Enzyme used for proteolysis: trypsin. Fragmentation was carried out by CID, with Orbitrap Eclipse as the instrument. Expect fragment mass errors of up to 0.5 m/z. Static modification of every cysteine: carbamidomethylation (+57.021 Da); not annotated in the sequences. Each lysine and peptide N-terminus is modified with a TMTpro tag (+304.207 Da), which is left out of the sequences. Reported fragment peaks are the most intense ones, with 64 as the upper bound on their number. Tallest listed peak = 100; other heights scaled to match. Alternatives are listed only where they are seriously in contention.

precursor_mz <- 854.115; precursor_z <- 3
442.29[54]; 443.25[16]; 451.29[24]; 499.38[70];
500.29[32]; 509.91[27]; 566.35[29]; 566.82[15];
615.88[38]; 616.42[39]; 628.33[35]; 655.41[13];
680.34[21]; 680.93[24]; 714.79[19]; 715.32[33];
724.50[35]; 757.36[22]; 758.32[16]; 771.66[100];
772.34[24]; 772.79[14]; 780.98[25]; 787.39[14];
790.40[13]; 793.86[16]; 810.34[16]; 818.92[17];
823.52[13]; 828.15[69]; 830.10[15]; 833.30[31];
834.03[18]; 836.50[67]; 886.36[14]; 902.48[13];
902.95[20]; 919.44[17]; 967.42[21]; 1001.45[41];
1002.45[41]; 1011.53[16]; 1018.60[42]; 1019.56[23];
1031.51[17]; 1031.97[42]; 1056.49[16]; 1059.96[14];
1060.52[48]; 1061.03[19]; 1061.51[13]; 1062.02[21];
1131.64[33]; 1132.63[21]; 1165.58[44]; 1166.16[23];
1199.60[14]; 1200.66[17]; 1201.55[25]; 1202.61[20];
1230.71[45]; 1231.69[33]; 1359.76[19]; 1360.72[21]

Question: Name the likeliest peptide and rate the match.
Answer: LGESVEVLVESLDEEEGPLGR
Match probability: 99%

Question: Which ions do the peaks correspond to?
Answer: y_4 442.29; y_5 499.38; y_6 628.33; y_7 757.36; y_8 886.36; y_9 1001.45; y_11 1201.55; y_13^2 715.32; b_5 790.40; b_6 919.44; b_7 1018.60; b_8 1131.64; b_9 1230.71; b_10 1359.76; b_10^2 680.34; b_14^2 902.95; b_16^2 1031.97; b_17^2 1060.52; b_19^2 1165.58; b_12-18^2 or y_14^2 771.66; y_4 M+1 443.25; y_5 M+1 500.29; b_7 M+1 1019.56; b_8 M+1 1132.63; y_11 M+1 1202.61; b_9 M+1 1231.69

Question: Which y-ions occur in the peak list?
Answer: y4, y5, y6, y7, y8, y9, y11 and y13.

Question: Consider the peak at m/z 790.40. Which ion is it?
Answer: m/z 790.40: b_5, the first 5 residues (LGESV), charge 1+.